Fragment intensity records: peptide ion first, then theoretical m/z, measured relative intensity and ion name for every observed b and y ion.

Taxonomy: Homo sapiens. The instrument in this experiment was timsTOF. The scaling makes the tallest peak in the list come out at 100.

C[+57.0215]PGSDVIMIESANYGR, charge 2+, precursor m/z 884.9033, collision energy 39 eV
258.091=77.6 "b2"
315.112=69.8 "b3"
395.204=51.7 "y3"
402.144=46.6 "b4"
509.247=59.5 "y4"
517.171=52.6 "b5"
580.284=31.0 "y5"
616.240=65.5 "b6"
667.316=100.0 "y6"
729.324=87.9 "b7"
796.358=53.5 "y7"
860.364=50.0 "b8"
909.442=27.6 "y8"
973.448=39.6 "b9"
1040.483=39.6 "y9"
1102.491=79.3 "b10"
1153.567=57.8 "y10"
1252.635=51.7 "y11"
1367.662=37.9 "y12"
1537.666=31.9 "b14"

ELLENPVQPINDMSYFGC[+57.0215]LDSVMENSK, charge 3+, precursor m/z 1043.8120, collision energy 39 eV
348.188=61.4 "y3"
356.218=32.9 "b3"
477.230=46.0 "y4"
485.261=43.8 "b4"
591.760=38.6 "y10++"
599.304=39.9 "b5"
608.271=60.1 "y5"
693.805=27.6 "y12++"
696.356=46.9 "b6"
707.339=46.9 "y6"
775.337=43.0 "y13++"
794.371=29.4 "y7"
795.425=82.9 "b7"
818.853=43.8 "y14++"
909.398=18.4 "y8"
923.483=21.9 "b8"
941.886=42.1 "y16++"
1020.536=19.7 "b9"
1022.482=49.6 "y9"
1103.976=100.0 "y19++"
1133.620=26.8 "b10"
1168.006=38.2 "y20++"
1182.513=16.7 "y10"
1239.534=30.7 "y11"
1247.663=18.4 "b11"
1266.066=29.4 "y22++"
1323.088=33.3 "y23++"
1362.690=16.7 "b12"
1386.603=41.2 "y12"
1387.609=13.2 "y24++"
1493.730=14.9 "b13"
1636.698=23.7 "y14"

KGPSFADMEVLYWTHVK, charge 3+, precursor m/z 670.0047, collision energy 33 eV
383.240=33.3 "y3"
417.219=100.0 "y6++"
484.288=75.9 "y4"
531.750=74.9 "b10++"
588.292=46.1 "b11++"
653.337=40.5 "y10++"
670.367=88.2 "y5"
703.341=46.7 "b7"
833.430=30.2 "y6"
834.381=20.0 "b8"
940.456=68.7 "y16++"
946.515=17.9 "y7"
963.424=87.2 "b9"
1045.583=26.1 "y8"
1062.492=48.2 "b10"

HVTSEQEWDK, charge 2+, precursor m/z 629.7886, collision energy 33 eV
237.135=94.2 "b2"
262.140=36.0 "y2"
338.182=59.8 "b3"
448.219=68.8 "y3"
554.257=47.6 "b5"
577.262=61.4 "y4"
682.315=36.0 "b6"
705.320=47.6 "y5"
811.358=29.6 "b7"
834.363=40.2 "y6"
921.395=42.8 "y7"
997.437=15.3 "b8"
1022.443=100.0 "y8"
1112.464=46.0 "b9"
1121.511=17.5 "y9"

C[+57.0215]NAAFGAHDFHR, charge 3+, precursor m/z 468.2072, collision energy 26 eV
275.081=12.5 "b2"
312.178=28.0 "y2"
346.118=6.2 "b3"
356.170=33.3 "y5++"
391.688=28.0 "y6++"
417.155=19.2 "b4"
420.199=32.8 "y7++"
459.246=35.3 "y3"
472.688=25.9 "b9++"
493.733=100.0 "y8++"
529.252=49.0 "y9++"
564.770=44.6 "y10++"
574.273=25.9 "y4"
621.245=9.7 "b6"
621.792=21.3 "y11++"
692.282=12.0 "b7"
711.332=27.7 "y5"
782.369=15.2 "y6"
839.391=15.5 "y7"
986.459=18.9 "y8"
1057.496=9.5 "y9"

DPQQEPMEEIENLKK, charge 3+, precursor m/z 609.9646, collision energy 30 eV
213.087=64.5 "b2"
275.208=37.1 "y2"
341.146=32.5 "b3"
372.734=55.3 "y6++"
437.256=41.1 "y7++"
469.204=25.9 "b4"
502.335=51.8 "y4"
567.297=33.0 "y9++"
598.247=62.5 "b5"
615.824=54.3 "y10++"
631.377=81.2 "y5"
680.345=49.8 "y11++"
695.299=50.8 "b6"
744.374=34.0 "y12++"
744.461=100.0 "y6"
808.403=34.0 "y13++"
826.340=20.8 "b7"
873.504=41.6 "y7"
955.383=50.2 "b8"
1002.547=27.9 "y8"
1084.425=24.9 "b9"
1133.587=12.2 "y9"
1230.640=21.8 "y10"
1487.741=27.9 "y12"

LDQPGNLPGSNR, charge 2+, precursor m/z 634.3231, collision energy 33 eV
229.118=18.1 "b2"
357.177=14.5 "b3"
433.215=12.6 "y4"
511.251=21.2 "b5"
530.268=100.0 "y5"
625.294=7.1 "b6"
643.352=14.1 "y6"
738.378=25.5 "b7"
757.395=16.5 "y7"
814.417=21.8 "y8"
835.431=12.6 "b8"
892.452=8.1 "b9"
911.469=37.5 "y9"
1039.528=6.3 "y10"
1093.527=7.3 "b11"
1154.555=13.2 "y11"

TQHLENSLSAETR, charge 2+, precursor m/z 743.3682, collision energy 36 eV
367.172=100.0 "b3"
405.209=78.6 "y3"
476.246=66.9 "y4"
480.257=53.6 "b4"
563.278=30.3 "y5"
676.362=74.1 "y6"
763.394=55.4 "y7"
877.437=74.1 "y8"
923.458=33.0 "b8"
1006.480=30.3 "y9"
1081.527=46.4 "b10"
1119.564=34.8 "y10"
1256.623=87.5 "y11"

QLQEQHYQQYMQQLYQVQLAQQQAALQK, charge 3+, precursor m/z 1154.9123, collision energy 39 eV
275.171=100.0 "y2"
388.255=57.5 "y3"
459.293=72.0 "y4"
530.330=42.5 "y5"
613.846=70.5 "y11++"
658.388=29.0 "y6"
673.810=53.9 "b10++"
727.410=47.7 "y13++"
786.447=21.8 "y7"
803.359=42.0 "b12++"
808.941=78.2 "y14++"
914.505=64.7 "y8"
923.931=52.3 "b14++"
927.432=29.0 "b7"
929.513=89.6 "y16++"
985.543=63.7 "y9"
993.542=56.5 "y17++"
1005.462=39.4 "b15++"
1069.492=41.5 "b16++"
1098.627=34.7 "y10"
1119.026=31.1 "b17++"
1183.055=48.7 "b18++"
1183.549=52.3 "b9"
1204.623=36.8 "y20++"
1226.685=21.8 "y11"
1239.597=30.1 "b19++"
1275.116=34.2 "b20++"
1325.754=19.7 "y12"
1339.145=36.8 "b21++"
1403.174=25.4 "b22++"
1418.714=27.5 "y23++"
1453.812=22.8 "y13"
1467.204=33.7 "b23++"
1477.653=22.8 "b11"
1502.722=18.1 "b24++"
1538.241=26.4 "b25++"
1658.812=28.0 "b27++"

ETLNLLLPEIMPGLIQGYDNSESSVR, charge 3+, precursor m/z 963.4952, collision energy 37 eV
361.219=59.3 "y3"
448.251=46.1 "y4"
571.309=50.2 "b5"
577.294=49.3 "y5"
621.273=38.5 "y11++"
664.326=20.4 "y6"
677.815=29.9 "y12++"
684.393=36.6 "b6"
734.357=42.5 "y13++"
778.369=31.7 "y7"
797.477=73.8 "b7"
811.394=45.2 "y15++"
876.915=38.5 "y16++"
893.396=29.4 "y8"
1023.572=21.7 "b9"
1046.504=100.0 "y19++"
1056.459=46.1 "y9"
1103.046=26.2 "y20++"
1113.481=25.8 "y10"
1136.656=19.0 "b10"
1216.130=24.4 "y22++"
1241.539=40.7 "y11"
1267.697=12.2 "b11"
1329.694=24.4 "y24++"
1354.623=17.2 "y12"